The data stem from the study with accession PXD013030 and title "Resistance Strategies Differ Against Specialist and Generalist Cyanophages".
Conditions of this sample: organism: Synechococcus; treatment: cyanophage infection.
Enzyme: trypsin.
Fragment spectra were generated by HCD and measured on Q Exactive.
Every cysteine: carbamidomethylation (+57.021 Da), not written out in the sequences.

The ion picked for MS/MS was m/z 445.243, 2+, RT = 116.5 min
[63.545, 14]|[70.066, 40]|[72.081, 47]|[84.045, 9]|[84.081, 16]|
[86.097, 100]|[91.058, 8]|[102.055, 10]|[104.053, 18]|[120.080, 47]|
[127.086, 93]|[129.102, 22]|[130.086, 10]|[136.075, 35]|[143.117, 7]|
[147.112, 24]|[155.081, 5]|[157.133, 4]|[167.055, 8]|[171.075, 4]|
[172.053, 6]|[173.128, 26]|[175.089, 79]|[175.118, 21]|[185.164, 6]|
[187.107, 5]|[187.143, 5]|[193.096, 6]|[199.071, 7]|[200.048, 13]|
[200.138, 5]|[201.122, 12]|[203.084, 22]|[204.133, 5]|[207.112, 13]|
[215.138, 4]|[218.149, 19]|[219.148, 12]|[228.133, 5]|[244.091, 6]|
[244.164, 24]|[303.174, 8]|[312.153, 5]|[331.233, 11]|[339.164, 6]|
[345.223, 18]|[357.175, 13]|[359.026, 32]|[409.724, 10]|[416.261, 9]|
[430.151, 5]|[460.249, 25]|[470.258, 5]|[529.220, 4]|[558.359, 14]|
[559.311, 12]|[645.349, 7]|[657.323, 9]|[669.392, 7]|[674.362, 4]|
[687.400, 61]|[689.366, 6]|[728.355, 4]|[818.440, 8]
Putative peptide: SINFPSPK (very likely, 90%)
Mods: none
Monoisotopic mass: 888.4705 Da
Explained intensity: 29%
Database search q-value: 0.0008
Interpreted peaks: 70.066 is imm(P), 84.081 is imm(K-NH3), 86.097 is imm(L/I), 120.080 is imm(F), 129.102 is y1-H2O, 130.086 is y1-NH3, 147.112 is y1, 173.128 is a2, 201.122 is b2, 244.164 is y2, 689.366 is y6